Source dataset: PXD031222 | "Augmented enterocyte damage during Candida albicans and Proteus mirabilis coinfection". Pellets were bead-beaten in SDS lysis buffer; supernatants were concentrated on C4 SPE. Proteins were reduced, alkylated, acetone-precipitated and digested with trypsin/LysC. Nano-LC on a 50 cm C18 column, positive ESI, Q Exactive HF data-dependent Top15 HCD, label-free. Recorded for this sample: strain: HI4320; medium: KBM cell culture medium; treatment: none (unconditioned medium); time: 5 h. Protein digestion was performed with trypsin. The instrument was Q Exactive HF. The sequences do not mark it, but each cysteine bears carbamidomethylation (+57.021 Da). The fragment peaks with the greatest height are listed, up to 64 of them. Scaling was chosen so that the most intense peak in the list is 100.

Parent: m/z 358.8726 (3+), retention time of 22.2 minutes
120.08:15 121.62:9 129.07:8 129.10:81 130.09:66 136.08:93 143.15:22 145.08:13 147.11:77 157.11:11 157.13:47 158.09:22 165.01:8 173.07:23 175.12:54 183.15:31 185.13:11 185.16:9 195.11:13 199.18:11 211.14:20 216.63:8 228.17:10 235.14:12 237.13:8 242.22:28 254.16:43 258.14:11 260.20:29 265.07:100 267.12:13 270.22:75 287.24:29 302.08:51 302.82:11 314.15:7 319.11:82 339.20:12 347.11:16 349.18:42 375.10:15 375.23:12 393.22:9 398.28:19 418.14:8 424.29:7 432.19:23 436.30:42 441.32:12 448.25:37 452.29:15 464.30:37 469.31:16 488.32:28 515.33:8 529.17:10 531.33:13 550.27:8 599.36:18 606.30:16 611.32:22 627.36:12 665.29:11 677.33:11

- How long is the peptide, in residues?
  9 amino acid residues.

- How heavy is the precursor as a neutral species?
  With 1.00728 as the proton mass, (m/z − 1.00728) × 3 = 1073.596 Da.

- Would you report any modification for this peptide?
  None.

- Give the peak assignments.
  175.12 -> y1 +R; 349.18 -> y3 +SS; 448.25 -> y4 +V; 611.32 -> y5 +Y; 254.16 -> b2 +RP; 464.30 -> b4 +PI; 627.36 -> b5 +Y; 157.11 -> y1-H2O; 158.09 -> y1-NH3; 237.13 -> b2-NH3; 436.30 -> a4; 599.36 -> a5; 136.08 -> Y immonium

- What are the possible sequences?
  RPPIYVSSR [99%]

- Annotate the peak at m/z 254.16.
  The ion at m/z 254.16 is b2, corresponding to the first 2 residues (RP), charge 1+.

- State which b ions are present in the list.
  b2, b4 and b5.